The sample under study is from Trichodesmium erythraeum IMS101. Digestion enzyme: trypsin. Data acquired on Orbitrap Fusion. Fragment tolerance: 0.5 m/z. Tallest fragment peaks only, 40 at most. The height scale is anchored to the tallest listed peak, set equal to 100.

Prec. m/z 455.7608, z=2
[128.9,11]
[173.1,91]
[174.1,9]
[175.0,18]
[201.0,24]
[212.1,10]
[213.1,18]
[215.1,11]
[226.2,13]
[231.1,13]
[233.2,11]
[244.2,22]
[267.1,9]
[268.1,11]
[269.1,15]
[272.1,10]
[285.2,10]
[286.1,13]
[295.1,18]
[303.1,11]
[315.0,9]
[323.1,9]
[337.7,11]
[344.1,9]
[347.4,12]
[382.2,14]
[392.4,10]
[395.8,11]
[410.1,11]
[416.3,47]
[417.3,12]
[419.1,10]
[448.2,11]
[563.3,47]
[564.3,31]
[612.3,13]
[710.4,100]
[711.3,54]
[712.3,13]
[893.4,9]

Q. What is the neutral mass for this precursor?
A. Mass (neutral) 909.507 Da, computed as (m/z − 1.00728) × 2.

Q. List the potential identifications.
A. {"SLFFLQR": "99%"}

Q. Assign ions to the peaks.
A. {"175.0": "y1", "303.1": "y2", "416.3": "y3", "563.3": "y4", "710.4": "y5", "201.0": "b2", "285.2": "y2-H2O", "286.1": "y2-NH3", "173.1": "a2", "417.3": "y3 13C", "711.3": "y5 13C"}

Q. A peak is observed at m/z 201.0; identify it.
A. m/z 201.0 is identified as b2, representing the first 2 residues (SL), charge 1+.

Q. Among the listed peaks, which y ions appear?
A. y1, y2, y3, y4 and y5.